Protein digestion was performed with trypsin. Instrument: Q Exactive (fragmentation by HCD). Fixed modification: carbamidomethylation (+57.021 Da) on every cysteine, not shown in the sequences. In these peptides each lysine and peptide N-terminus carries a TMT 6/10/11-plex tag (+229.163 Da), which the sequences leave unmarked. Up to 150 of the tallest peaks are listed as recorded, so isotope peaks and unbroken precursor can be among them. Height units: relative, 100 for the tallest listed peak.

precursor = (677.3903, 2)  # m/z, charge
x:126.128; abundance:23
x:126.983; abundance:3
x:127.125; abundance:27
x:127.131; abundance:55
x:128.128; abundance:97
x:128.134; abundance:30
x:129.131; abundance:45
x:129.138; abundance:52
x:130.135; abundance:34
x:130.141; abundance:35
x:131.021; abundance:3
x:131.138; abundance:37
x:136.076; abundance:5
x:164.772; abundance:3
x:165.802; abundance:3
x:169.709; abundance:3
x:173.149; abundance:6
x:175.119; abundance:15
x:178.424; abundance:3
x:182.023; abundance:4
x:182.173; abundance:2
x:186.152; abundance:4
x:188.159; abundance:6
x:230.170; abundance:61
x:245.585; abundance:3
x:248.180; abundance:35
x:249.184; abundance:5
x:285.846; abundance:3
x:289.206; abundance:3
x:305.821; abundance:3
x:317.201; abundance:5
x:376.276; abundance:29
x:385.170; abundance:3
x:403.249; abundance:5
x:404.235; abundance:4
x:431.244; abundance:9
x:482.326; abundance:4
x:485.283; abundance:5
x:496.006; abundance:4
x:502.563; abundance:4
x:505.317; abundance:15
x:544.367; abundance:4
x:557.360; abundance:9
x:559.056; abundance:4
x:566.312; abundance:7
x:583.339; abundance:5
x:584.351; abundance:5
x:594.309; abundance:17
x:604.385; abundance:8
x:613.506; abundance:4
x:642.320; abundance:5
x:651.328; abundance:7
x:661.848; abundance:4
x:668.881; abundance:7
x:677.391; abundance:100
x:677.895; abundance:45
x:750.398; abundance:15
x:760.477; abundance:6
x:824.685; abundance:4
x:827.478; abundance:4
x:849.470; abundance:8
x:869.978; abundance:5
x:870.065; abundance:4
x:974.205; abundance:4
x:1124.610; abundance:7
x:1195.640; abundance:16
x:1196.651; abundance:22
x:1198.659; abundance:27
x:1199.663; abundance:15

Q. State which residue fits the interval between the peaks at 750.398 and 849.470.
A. The gap is 99.072, which matches valine (V), residue mass 99.068.

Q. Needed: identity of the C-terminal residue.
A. Lysine (K)

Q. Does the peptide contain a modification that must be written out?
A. No.

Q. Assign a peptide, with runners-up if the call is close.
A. SNYGVVEK
Confidence: confident, 99%

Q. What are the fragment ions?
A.
126.128 reporter
127.125 reporter
127.131 reporter
128.128 reporter
128.134 reporter
129.131 reporter
129.138 reporter
130.135 reporter
130.141 reporter
131.138 reporter
136.076 immonium Y
230.170 intact tag
289.206 a1
317.201 b1
376.276 y1
403.249 a2
431.244 b2
505.317 y2
566.312 a3
594.309 b3
604.385 y3
651.328 b4
668.881 parent-NH3^2
677.391 parent^2
677.895 parent^2 iso1
750.398 b5
760.477 y5
849.470 b6

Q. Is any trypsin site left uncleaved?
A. No site was missed.